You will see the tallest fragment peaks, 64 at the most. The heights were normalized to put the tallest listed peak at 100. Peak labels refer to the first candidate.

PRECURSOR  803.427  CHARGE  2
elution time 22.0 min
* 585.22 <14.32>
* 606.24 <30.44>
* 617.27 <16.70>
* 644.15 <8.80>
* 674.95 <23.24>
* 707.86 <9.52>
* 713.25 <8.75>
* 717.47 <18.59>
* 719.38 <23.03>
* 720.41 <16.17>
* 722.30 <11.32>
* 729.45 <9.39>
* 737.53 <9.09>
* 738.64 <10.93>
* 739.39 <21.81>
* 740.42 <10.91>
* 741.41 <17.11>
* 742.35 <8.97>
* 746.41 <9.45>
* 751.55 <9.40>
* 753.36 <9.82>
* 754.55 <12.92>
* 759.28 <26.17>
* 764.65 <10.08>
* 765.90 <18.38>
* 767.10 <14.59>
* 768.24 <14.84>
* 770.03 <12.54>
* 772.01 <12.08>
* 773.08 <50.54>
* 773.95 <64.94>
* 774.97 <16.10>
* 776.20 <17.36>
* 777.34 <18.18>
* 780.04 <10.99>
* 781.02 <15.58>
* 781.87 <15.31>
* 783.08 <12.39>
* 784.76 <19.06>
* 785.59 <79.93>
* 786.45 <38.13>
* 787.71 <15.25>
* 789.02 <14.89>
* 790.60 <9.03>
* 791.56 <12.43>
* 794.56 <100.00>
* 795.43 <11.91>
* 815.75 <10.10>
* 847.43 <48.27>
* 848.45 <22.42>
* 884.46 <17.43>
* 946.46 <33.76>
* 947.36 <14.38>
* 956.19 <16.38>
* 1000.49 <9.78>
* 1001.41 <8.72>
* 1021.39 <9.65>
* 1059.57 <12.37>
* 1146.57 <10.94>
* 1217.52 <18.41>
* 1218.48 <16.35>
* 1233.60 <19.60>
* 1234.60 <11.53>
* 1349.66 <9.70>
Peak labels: y5 606.24, y6 719.38, y7 847.43, y8 946.46, y9 1059.57, y10 1146.57, y11 1233.60, y11++ 617.27, y12++ 674.95, b7 759.28, b9 1000.49, b7-H2O 741.41, parent-H2O++ 794.56, b7-H2O 13C 742.35, y7 13C 848.45, y8 13C 947.36, y11 13C 1234.60
Sequence: EKDSSLVQLSESKR
Conf.: 99%
Other contenders: n/a
Mods: none
Theoretical neutral mass: 1604.8370 Da
Intensity explained: 35%
Bonds covered: 8 of 13
Precursor neutral mass: 1604.839 Da
Order taken from the database: E1-K2, S10-R14

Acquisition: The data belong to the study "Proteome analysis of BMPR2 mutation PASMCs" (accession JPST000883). The biological material was derived from Mus musculus. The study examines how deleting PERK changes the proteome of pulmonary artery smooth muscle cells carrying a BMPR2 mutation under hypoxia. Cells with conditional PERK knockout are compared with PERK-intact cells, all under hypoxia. Proteolytic enzyme: trypsin. Instrument = Orbitrap Fusion ETD. Fragment m/z values are accurate only to about 0.5.